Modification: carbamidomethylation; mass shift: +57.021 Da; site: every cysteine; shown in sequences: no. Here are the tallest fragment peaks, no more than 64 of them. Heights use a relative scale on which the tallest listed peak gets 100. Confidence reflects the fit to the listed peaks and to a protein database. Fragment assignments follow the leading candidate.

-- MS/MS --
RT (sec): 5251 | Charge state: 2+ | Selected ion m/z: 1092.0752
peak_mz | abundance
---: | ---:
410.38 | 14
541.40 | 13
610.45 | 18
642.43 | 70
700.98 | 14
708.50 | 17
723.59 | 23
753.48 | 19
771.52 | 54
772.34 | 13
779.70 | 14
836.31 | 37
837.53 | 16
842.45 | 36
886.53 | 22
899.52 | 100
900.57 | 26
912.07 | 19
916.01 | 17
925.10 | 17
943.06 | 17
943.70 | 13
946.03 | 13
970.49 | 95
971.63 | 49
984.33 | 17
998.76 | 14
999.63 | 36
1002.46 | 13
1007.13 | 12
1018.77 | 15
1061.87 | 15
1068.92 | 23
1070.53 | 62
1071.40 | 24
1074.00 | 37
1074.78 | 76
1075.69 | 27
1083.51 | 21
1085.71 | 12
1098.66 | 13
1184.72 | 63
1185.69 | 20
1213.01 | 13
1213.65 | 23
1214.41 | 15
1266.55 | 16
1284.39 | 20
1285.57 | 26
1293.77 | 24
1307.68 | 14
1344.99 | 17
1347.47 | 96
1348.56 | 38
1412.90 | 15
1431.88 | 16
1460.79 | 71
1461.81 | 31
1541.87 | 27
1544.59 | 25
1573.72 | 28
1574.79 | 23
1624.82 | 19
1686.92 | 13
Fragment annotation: {"y(3)": 410.38, "y(4)": 541.40, "y(5)": 642.43, "y(6)": 771.52, "y(7)": 842.45, "y(8)": 899.52, "y(9)": 970.49, "y(10)": 1085.71, "y(11)": 1184.72, "y(12)": 1347.47, "y(13)": 1460.79, "y(14)": 1573.72, "y(15)": 1686.92, "y(17)^2": 943.06, "y(18)^2": 1007.13, "b(6)": 610.45, "b(7)": 723.59, "b(8)": 836.31, "b(9)": 999.63, "b(10)": 1098.66, "b(11)": 1213.65, "b(14)": 1412.90, "b(15)": 1541.87, "y(6)-H2O": 753.48, "b(16)-H2O": 1624.82, "y(6) iso1": 772.34, "y(8) iso1": 900.57, "y(9) iso1": 971.63, "y(11) iso1": 1185.69, "y(12) iso1": 1348.56, "y(13) iso1": 1461.81, "y(14) iso1": 1574.79}
Rank 1: IGQPTLLLYVDAGAETMTQR[+6.0201] (confidence 99%)
Mods: a heavy SILAC label on R20 | Formula: C89[13C]6H157N25O31S | Intensity explained: 62% | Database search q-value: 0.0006 | Protein: Adenylate kinase isoenzyme 1 (Ak1, Q9R0Y5) | Position in protein: 109-128

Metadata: The biological source of the sample is Mus musculus. The digesting enzyme was trypsin. Source instrument: LTQ Orbitrap. Fragment m/z values are accurate only to about 0.5.